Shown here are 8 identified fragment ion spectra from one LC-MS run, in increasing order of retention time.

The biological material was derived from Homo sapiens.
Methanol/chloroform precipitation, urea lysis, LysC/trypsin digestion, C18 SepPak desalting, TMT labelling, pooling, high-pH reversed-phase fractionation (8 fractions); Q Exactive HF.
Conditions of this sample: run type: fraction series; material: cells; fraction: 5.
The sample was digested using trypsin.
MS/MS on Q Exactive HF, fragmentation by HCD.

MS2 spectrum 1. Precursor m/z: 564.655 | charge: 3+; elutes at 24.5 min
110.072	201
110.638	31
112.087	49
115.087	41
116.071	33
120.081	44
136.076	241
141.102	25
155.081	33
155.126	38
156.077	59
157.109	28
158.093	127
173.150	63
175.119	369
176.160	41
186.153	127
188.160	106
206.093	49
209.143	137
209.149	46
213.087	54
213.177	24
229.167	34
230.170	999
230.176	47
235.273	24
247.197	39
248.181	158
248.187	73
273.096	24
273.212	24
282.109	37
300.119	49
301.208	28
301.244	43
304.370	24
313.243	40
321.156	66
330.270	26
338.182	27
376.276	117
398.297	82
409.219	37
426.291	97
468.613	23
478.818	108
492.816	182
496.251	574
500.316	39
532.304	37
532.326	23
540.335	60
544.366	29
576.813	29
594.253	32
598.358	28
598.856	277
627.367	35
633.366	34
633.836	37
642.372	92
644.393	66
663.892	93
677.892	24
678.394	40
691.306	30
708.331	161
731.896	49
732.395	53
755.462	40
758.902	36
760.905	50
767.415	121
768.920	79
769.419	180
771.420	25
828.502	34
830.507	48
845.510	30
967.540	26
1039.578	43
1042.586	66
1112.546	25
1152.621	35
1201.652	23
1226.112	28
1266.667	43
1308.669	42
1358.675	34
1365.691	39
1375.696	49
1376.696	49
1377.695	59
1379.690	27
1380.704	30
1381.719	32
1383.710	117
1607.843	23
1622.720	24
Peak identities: {"175.119": "y1 +R", "338.182": "y2 +Y", "409.219": "y3 +A", "496.251": "y4 +S", "708.331": "y6 +PD", "1152.621": "y8 +SK[+229.1629]", "576.813": "y8^2", "1266.667": "y9 +N", "633.836": "y9^2", "426.291": "b2 +[+229.1629]-PV", "540.335": "b3 +N", "627.367": "b4 +S", "492.816": "b5^2 +K[+229.1629]", "598.856": "b7^2 +PD", "642.372": "b8^2 +S", "677.892": "b9^2 +A", "157.109": "y1-H2O", "158.093": "y1-NH3", "321.156": "y2-NH3", "594.253": "y5-NH3", "691.306": "y6-NH3", "633.366": "b8-H2O^2", "398.297": "a2", "282.109": "int PDS-H2O", "300.119": "int PDS", "112.087": "R-NH3 immonium", "136.076": "Y immonium", "230.170": "whole tag", "678.394": "b9^2+i"}
Peptide: [+229.1629]-PVNSK[+229.1629]PDSAYR
P(correct): 0.99
Molecular formula: C69[13C]8H124N18[15N]2O22 | Theoretical neutral mass: 1690.9408 Da | Explained intensity: 51% | Bonds covered: 8 of 10

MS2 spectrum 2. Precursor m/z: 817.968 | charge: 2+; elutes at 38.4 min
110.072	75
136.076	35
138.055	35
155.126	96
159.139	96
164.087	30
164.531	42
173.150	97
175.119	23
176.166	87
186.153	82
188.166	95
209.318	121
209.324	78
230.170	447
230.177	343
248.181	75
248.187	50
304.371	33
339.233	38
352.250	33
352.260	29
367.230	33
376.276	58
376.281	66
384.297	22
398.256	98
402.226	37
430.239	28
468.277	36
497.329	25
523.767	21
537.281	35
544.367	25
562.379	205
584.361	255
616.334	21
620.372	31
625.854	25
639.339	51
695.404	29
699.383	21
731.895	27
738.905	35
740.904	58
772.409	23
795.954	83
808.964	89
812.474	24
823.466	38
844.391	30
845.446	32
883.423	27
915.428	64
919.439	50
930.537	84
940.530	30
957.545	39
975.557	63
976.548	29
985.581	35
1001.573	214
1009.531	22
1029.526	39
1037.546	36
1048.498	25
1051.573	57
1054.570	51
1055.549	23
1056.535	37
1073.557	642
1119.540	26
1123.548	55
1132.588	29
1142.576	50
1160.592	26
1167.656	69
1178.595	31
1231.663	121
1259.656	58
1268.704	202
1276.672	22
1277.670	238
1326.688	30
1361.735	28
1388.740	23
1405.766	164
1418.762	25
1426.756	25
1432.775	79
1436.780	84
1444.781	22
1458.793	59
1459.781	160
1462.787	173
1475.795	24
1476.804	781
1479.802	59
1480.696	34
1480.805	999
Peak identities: {"376.276": "y1 +K[+229.1629]", "562.379": "y3 +SV", "699.383": "y4 +D[+21.9819]", "812.474": "y5 +I", "940.530": "y6 +Q", "1054.570": "y7 +N", "1167.656": "y8 +L", "1268.704": "y9 +T", "367.230": "b1 +[+229.1629]-H", "468.277": "b2 +T", "695.404": "b4 +LN", "823.466": "b5 +Q", "1073.557": "b7 +ID[+21.9819]", "537.281": "b7^2", "1160.592": "b8 +S", "1259.656": "b9 +V", "544.367": "y3-H2O", "1037.546": "y7-NH3", "625.854": "y9-H2O^2", "1055.549": "b7-H2O", "1056.535": "b7-NH3", "1142.576": "b8-H2O", "339.233": "a1", "1132.588": "a8", "1231.663": "a9", "808.964": "p-H2O^2", "110.072": "H immonium", "230.170": "whole tag"}
Peptide: [+229.1629]-HTLNQIDSVK[+229.1629] with a sodium ion in place of a proton (+21.982 Da); the site is not settled
P(correct): 0.90

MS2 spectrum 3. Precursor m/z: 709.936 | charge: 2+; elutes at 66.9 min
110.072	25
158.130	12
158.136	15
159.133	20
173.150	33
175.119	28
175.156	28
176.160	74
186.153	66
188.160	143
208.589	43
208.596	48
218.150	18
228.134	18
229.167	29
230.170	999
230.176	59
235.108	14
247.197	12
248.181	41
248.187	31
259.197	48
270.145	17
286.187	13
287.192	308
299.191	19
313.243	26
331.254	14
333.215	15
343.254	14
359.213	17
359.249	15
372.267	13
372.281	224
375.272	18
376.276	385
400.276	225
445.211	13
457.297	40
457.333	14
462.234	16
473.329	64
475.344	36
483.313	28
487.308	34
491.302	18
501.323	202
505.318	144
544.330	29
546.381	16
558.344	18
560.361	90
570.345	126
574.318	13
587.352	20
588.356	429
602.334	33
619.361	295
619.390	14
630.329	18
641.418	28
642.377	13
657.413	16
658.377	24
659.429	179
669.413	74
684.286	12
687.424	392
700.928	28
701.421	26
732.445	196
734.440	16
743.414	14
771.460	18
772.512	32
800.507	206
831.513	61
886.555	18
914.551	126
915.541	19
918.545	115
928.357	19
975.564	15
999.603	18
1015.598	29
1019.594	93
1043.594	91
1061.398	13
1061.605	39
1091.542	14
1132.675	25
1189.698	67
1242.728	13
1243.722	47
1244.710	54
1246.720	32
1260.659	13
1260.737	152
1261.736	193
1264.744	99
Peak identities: {"376.276": "y1 +K[+229.1629]", "505.318": "y2 +Q[+0.9840]", "619.361": "y3 +N", "732.445": "y4 +I", "831.513": "y5 +V", "918.545": "y6 +S", "1019.594": "y7 +T", "1132.675": "y8 +L", "287.192": "b1 +[+229.1629]-G", "400.276": "b2 +L", "501.323": "b3 +T", "588.356": "b4 +S", "687.424": "b5 +V", "800.507": "b6 +I", "914.551": "b7 +N", "1043.594": "b8 +Q[+0.9840]", "359.249": "y1-NH3", "487.308": "y2-H2O", "602.334": "y3-NH3", "483.313": "b3-H2O", "570.345": "b4-H2O", "669.413": "b5-H2O", "259.197": "a1", "372.281": "a2", "473.329": "a3", "560.361": "a4", "659.429": "a5", "772.512": "a6", "886.555": "a7", "1015.598": "a8", "700.928": "p-H2O^2", "701.421": "p-NH3^2", "228.134": "int IN", "230.170": "whole tag"}
Peptide: [+229.1629]-GLTSVINQ[+0.9840]K[+229.1629]
P(correct): 0.99
Molecular formula: C57[13C]8H113N13[15N]2O19 | Theoretical neutral mass: 1417.8546 Da | Explained intensity: 72% | Bonds covered: 8 of 8

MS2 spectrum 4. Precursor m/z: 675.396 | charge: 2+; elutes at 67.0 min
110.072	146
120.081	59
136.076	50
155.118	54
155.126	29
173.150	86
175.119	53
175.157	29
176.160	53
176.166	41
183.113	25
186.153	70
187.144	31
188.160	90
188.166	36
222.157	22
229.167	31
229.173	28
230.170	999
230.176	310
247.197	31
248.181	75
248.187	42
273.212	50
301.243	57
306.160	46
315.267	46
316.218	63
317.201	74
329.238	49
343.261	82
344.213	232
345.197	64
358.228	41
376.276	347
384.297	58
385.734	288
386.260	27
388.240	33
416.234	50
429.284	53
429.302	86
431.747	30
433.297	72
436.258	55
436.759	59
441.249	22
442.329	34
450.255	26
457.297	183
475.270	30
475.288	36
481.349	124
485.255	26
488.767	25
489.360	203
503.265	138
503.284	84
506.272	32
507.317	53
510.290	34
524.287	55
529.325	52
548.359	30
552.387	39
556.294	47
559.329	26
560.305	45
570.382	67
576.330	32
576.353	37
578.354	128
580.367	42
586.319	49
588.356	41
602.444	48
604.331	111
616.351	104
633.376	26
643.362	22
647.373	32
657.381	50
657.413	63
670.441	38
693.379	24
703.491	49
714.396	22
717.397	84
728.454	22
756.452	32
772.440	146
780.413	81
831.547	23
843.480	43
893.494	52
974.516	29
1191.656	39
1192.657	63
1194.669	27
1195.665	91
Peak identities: {"376.276": "y1 +K[+229.1629]", "507.317": "y2 +M", "578.354": "y3 +A", "693.379": "y4 +D", "780.413": "y5 +S", "893.494": "y6 +I", "344.213": "b1 +[+229.1629]-N", "457.297": "b2 +I", "570.382": "b3 +I", "657.413": "b4 +S", "772.440": "b5 +D", "843.480": "b6 +A", "974.516": "b7 +M", "316.218": "a1", "429.302": "a2", "230.170": "whole tag"}
Peptide: [+229.1629]-NIISDAMK[+229.1629]
P(correct): 0.99
Molecular formula: C53[13C]8H106N12[15N]2O17S | Theoretical neutral mass: 1348.7790 Da | Explained intensity: 35% | Bonds covered: 7 of 7

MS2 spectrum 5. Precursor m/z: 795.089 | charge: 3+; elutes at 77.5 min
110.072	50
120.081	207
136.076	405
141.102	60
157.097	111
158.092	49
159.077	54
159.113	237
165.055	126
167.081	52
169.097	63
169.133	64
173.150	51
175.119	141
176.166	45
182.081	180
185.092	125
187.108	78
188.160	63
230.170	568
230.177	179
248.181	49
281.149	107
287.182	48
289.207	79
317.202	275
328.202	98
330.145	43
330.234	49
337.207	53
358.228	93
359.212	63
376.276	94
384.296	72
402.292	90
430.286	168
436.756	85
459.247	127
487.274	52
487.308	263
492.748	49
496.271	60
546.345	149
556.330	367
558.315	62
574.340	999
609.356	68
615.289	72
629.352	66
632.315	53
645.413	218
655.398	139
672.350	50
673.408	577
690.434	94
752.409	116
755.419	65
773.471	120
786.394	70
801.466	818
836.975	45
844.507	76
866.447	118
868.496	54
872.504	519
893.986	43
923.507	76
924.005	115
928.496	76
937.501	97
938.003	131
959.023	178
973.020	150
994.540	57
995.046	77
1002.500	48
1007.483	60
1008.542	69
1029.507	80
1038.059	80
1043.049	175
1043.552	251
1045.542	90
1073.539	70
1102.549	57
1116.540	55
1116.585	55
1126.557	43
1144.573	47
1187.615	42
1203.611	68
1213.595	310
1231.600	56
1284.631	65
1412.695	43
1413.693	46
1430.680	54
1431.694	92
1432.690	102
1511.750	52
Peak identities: {"182.081": "y1 +Y", "281.149": "y2 +V", "1511.750": "y15", "317.202": "b1 +[+229.1629]-S", "430.286": "b2 +L", "487.308": "b3 +G", "574.340": "b4 +S", "673.408": "b5 +V", "801.466": "b6 +Q", "872.504": "b7 +A", "752.409": "b13^2", "893.986": "b16^2 +PVS", "937.501": "b17^2 +S", "973.020": "b18^2 +A", "1008.542": "b19^2 +A", "556.330": "b4-H2O", "655.398": "b5-H2O", "928.496": "b17-H2O^2", "1043.049": "b20-H2O^2", "289.207": "a1", "402.292": "a2", "546.345": "a4", "645.413": "a5", "773.471": "a6", "844.507": "a7", "141.102": "int AP-CO", "157.097": "int PS-CO", "159.077": "int SA", "159.113": "int SV-CO", "167.081": "int PS-H2O", "169.097": "int AP", "185.092": "int PS", "187.108": "int SV", "632.315": "int PSYGAR", "136.076": "Y immonium", "230.170": "whole tag", "938.003": "b17^2+i", "1043.552": "b20-H2O^2+i"}
Peptide: [+229.1629]-SLGSVQAPSYGARPVSSAASVY
P(correct): 0.99
Molecular formula: C102[13C]4H168N27[15N]O34 | Theoretical neutral mass: 2382.2382 Da | Explained intensity: 63% | Bonds covered: 14 of 21

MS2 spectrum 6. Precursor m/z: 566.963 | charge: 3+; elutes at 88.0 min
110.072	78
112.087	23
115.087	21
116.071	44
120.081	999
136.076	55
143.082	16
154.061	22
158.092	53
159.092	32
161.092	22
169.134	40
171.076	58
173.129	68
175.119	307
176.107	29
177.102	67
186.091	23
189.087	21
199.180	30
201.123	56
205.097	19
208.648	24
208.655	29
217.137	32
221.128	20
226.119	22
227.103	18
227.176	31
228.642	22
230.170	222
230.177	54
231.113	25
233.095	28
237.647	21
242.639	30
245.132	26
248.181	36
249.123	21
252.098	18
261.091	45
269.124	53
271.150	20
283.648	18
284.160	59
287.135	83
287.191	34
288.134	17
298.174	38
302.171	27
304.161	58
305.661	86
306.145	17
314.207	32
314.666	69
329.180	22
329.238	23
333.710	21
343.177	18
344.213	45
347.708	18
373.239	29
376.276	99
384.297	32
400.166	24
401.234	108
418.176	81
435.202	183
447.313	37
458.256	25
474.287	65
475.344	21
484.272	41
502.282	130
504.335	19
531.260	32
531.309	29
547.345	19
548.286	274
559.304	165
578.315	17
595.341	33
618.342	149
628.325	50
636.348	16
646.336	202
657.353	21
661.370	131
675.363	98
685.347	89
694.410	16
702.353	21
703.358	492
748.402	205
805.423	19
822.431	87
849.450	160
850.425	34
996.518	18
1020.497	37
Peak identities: {"175.119": "y1 +R", "304.161": "y2 +E", "435.202": "y3 +M", "548.286": "y4 +L", "661.370": "y5 +L", "748.402": "y6 +S", "849.450": "y7 +T", "996.518": "y8 +F", "287.191": "b1 +[+229.1629]-G", "344.213": "b2 +G", "401.234": "b3 +G", "502.282": "b4 +T", "559.304": "b5 +G", "646.336": "b6 +S", "703.358": "b7 +G", "850.425": "b8 +F", "158.092": "y1-NH3", "287.135": "y2-NH3", "418.176": "y3-NH3", "531.260": "y4-NH3", "484.272": "b4-H2O", "628.325": "b6-H2O", "685.347": "b7-H2O", "1020.497": "b10-H2O", "373.239": "a3", "474.287": "a4", "531.309": "a5", "618.342": "a6", "675.363": "a7", "822.431": "a8", "161.092": "int TS-CO", "171.076": "int TS-H2O", "173.129": "int SL-CO", "177.102": "int GF-CO", "189.087": "int TS", "199.180": "int LL-CO", "201.123": "int SL", "205.097": "int GF", "217.137": "int LM-CO", "221.128": "int FT-CO", "227.176": "int LL", "231.113": "int FT-H2O", "233.095": "int ME-CO", "245.132": "int LM", "249.123": "int FT", "261.091": "int ME", "284.160": "int TSL-H2O", "288.134": "int GFT-H2O", "302.171": "int TSL", "306.145": "int GFT", "314.207": "int SLL", "112.087": "R-NH3 immonium", "120.081": "F immonium", "230.170": "whole tag"}
Peptide: [+229.1629]-GGGTGSGFTSLLMER
P(correct): 0.99
Molecular formula: C69[13C]4H120N19[15N]O24S | Theoretical neutral mass: 1697.8610 Da | Explained intensity: 79% | Bonds covered: 14 of 14

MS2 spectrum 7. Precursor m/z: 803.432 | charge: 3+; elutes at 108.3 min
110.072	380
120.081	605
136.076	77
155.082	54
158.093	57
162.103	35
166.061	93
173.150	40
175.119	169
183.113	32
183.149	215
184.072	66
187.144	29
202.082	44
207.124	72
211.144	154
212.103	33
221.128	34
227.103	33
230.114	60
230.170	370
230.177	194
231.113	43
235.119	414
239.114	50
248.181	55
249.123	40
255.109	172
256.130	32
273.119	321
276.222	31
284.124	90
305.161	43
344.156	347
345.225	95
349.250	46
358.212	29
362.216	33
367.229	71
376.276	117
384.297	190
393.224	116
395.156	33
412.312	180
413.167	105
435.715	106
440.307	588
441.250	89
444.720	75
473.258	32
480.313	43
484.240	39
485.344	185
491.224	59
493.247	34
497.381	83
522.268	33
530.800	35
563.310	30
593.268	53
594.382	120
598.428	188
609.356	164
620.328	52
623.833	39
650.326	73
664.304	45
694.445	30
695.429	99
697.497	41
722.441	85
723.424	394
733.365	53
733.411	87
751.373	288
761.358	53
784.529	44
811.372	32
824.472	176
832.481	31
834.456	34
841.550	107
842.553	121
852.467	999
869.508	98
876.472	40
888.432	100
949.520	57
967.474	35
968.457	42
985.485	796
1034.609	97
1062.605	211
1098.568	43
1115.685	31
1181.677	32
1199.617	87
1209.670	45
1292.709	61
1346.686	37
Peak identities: {"175.119": "y1 +R", "393.224": "y3 +AF", "522.268": "y4 +E", "650.326": "y5 +Q", "751.373": "y6 +T", "888.432": "y7 +H", "444.720": "y7^2", "985.485": "y8 +P", "493.247": "y8^2", "1098.568": "y9 +I", "1199.617": "y10 +T", "1346.686": "y11 +F", "440.307": "b2 +[+229.1629]-PL", "594.382": "b4 +PG", "723.424": "b5 +E", "852.467": "b6 +E", "949.520": "b7 +P", "1062.605": "b8 +L", "1209.670": "b9 +F", "158.093": "y1-NH3", "305.161": "y2-NH3", "733.365": "y6-H2O", "435.715": "y7-H2O^2", "967.474": "y8-H2O", "968.457": "y8-NH3", "484.240": "y8-H2O^2", "834.456": "b6-H2O", "1292.709": "b10-H2O", "412.312": "a2", "695.429": "a5", "824.472": "a6", "1034.609": "a8", "1181.677": "a9", "155.082": "int PG", "183.149": "int LP-CO", "207.124": "int PH-CO", "211.144": "int LP", "212.103": "int TQ-H2O", "221.128": "int FT-CO", "227.103": "int EP", "230.114": "int TQ", "231.113": "int FT-H2O", "235.119": "int PH", "239.114": "int HT", "249.123": "int FT", "284.124": "int PGE", "358.212": "int PLF", "413.167": "int PGEE", "593.268": "int PHTQE", "664.304": "int PHTQEA", "110.072": "H immonium", "120.081": "F immonium", "230.170": "whole tag"}
Peptide: [+229.1629]-PLPGEEPLFTIPHTQEAFR
P(correct): 0.99
Molecular formula: C109[13C]4H171N26[15N]O31 | Theoretical neutral mass: 2407.2739 Da | Explained intensity: 67% | Bonds covered: 15 of 18

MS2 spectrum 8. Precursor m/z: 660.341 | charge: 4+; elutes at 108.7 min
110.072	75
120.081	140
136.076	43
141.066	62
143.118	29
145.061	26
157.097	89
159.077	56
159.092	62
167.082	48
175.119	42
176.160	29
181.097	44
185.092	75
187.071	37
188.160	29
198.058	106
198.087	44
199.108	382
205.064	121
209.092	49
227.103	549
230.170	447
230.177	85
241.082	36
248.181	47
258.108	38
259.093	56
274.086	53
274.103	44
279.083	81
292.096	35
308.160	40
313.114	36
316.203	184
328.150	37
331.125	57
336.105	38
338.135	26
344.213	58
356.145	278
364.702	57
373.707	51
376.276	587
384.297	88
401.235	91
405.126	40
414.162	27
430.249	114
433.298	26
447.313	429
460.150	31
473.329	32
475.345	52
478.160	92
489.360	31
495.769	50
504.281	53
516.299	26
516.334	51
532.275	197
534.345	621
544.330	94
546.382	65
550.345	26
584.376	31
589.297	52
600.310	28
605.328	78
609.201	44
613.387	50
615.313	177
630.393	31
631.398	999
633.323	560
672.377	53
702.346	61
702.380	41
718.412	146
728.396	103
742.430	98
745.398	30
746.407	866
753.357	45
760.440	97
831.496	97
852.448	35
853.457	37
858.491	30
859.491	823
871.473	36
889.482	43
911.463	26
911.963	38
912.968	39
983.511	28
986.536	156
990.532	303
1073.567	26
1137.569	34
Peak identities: {"376.276": "y1 +K[+229.1629]", "447.313": "y2 +A", "534.345": "y3 +S", "631.398": "y4 +P", "316.203": "y4^2", "760.440": "y5 +E", "889.482": "y6 +E", "986.536": "y7 +P", "344.213": "b1 +[+229.1629]-N", "401.235": "b2 +G", "532.275": "b3 +M", "633.323": "b4 +T", "746.407": "b5 +L", "859.491": "b6 +L", "990.532": "b7 +M", "1137.569": "b8 +M[+15.9949]", "516.334": "y3-H2O", "613.387": "y4-H2O", "742.430": "y5-H2O", "871.473": "y6-H2O", "615.313": "b4-H2O", "728.396": "b5-H2O", "1073.567": "b8-CH4SO", "504.281": "a3", "605.328": "a4", "718.412": "a5", "831.496": "a6", "141.066": "int SA-H2O", "145.061": "int GS", "157.097": "int PS-CO", "159.077": "int SA", "167.082": "int PS-H2O", "185.092": "int PS", "187.071": "int AD", "199.108": "int PE-CO", "205.064": "int M[+15.9949]G", "209.092": "int PE-H2O", "227.103": "int PE", "241.082": "int EE-H2O", "258.108": "int ADA", "259.093": "int EE", "274.086": "int M[+15.9949]GS-H2O", "274.103": "int SAD", "279.083": "int MM[+15.9949]", "292.096": "int M[+15.9949]GS", "331.125": "int GSAD", "336.105": "int MM[+15.9949]G", "338.135": "int PEE-H2O", "356.145": "int PEE", "230.170": "whole tag"}
Peptide: [+229.1629]-NGMTLLMM[+15.9949]GSADALPEEPSAK[+229.1629] at M+1
P(correct): 0.99
Molecular formula: C106[13C]8H191N25[15N]2O37S3 | Theoretical neutral mass: 2636.3265 Da | Explained intensity: 80% | Bonds covered: 15 of 20